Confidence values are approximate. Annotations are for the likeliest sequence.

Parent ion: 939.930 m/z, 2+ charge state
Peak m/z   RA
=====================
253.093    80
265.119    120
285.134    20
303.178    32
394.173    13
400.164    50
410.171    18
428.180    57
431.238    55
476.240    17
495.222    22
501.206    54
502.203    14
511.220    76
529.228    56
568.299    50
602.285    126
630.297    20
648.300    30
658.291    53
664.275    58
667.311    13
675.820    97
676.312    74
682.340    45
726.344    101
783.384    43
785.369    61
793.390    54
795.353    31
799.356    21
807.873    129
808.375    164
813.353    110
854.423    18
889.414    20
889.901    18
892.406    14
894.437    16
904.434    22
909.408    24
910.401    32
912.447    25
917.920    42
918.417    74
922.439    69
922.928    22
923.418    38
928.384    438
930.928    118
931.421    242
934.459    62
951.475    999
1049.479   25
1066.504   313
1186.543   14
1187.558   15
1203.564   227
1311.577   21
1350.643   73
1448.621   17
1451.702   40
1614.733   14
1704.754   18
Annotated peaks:
* 303.178 = y2
* 431.238 = y3
* 568.299 = y4
* 682.340 = y5
* 783.384 = y6
* 854.423 = y7
* 951.475 = y8
* 476.240 = y8++
* 1066.504 = y9
* 1203.564 = y10
* 602.285 = y10++
* 1350.643 = y11
* 675.820 = y11++
* 1451.702 = y12
* 726.344 = y12++
* 1614.733 = y13
* 807.873 = y13++
* 889.414 = y14++
* 265.119 = b2
* 428.180 = b3
* 529.228 = b4
* 813.353 = b6
* 928.384 = b7
* 1311.577 = b11
* 1448.621 = b12
* 1704.754 = b14
* 934.459 = y8-NH3
* 1049.479 = y9-NH3
* 1186.543 = y10-NH3
* 667.311 = y11-NH3++
* 799.356 = y13-NH3++
* 410.171 = b3-H2O
* 511.220 = b4-H2O
* 658.291 = b5-H2O
* 795.353 = b6-H2O
* 930.928 = prec-H2O++
* 931.421 = prec-NH3++
* 253.093 = int(HD)
* 285.134 = int(FH)
* 400.164 = int(FHD)
* 501.206 = int(TFHD)
* 808.375 = y13++ 13C
Peptide call: TYYTFHDPATNHQQR
Probability: 0.99
Formula: C83H115N25O26
Calculated mass: 1877.8445 Da
Intensity explained: 85%
Cleavages seen: 14 of 14
From protein: LysM domain protein (MXAN_0563, Q1DEU1)
Neutral mass: 1877.845 Da

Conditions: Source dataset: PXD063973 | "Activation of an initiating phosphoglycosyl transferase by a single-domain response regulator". The material is from Myxococcus xanthus DK 1622. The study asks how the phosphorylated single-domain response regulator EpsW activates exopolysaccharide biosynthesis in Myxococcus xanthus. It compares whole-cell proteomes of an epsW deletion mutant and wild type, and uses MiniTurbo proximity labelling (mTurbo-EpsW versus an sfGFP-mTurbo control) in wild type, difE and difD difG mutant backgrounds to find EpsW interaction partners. Sample conditions: strain: DK1622 background; material: cells. The protein sample was treated with trypsin for digestion. Mass spectrometer: Orbitrap Exploris 480. Fragmentation method: HCD.